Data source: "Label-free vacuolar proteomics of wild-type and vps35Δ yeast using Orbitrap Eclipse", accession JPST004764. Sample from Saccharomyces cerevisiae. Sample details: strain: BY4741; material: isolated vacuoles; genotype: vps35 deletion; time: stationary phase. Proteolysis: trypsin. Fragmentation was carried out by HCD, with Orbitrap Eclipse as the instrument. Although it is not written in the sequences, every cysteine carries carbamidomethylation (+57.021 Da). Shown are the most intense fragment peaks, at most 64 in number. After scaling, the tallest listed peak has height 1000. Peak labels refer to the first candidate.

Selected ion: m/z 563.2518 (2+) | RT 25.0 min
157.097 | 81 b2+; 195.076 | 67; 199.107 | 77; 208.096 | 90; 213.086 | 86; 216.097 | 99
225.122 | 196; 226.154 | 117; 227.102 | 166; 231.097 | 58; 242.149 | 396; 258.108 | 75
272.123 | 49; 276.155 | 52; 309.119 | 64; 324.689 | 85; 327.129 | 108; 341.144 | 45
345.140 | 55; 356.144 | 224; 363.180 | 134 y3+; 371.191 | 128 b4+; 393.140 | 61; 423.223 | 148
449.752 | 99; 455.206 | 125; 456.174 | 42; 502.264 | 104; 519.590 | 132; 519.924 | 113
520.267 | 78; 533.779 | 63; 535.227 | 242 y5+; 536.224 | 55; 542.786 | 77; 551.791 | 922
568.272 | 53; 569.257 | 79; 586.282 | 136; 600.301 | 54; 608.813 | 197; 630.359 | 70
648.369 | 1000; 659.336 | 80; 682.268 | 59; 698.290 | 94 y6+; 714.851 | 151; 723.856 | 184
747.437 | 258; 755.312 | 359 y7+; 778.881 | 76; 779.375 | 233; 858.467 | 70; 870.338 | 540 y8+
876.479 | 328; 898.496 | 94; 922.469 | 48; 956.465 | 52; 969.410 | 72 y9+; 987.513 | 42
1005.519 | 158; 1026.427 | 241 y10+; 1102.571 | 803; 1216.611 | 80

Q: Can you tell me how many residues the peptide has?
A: The peptide has 11 residues.

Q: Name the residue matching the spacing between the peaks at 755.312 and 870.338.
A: Gap: 115.026 | Match: aspartate (D) | Residue mass: 115.027

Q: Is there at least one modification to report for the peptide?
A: Negative.

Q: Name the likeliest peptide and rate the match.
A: VGVDGYGDMGR - confident, 99%

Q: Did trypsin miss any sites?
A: Zero missed sites.

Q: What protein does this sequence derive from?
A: Vacuolar amino acid transporter 3 (AVT3, P36062), residues 355 to 365.

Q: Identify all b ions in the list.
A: b2 and b4.